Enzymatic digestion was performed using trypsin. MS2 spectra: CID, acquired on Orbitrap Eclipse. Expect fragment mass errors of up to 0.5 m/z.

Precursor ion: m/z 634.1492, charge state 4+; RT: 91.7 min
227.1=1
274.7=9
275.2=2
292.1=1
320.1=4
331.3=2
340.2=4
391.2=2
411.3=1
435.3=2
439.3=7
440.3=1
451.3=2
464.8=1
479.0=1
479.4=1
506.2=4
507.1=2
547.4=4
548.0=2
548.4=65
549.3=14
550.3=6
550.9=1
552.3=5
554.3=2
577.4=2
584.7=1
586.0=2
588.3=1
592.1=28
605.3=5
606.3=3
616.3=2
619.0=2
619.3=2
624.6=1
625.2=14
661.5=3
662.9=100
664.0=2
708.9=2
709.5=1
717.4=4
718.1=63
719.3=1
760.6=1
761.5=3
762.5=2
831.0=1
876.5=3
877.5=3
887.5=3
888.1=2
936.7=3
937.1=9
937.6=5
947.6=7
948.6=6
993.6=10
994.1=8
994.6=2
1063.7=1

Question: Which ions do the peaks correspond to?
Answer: 451.3 is y1, 548.4 is y2, 274.7 is y2^2, 661.5 is y3, 331.3 is y3^2, 717.4 is b4, 718.1 is b8^2, 887.5 is b11^2, 937.1 is b12^2, 993.6 is b13^2, 708.9 is b8-H2O^2, 549.3 is y2 iso1

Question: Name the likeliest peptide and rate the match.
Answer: (tmtpro)-LAIDIDGK(tmtpro)PELVIPK(tmtpro) (prob. 99%)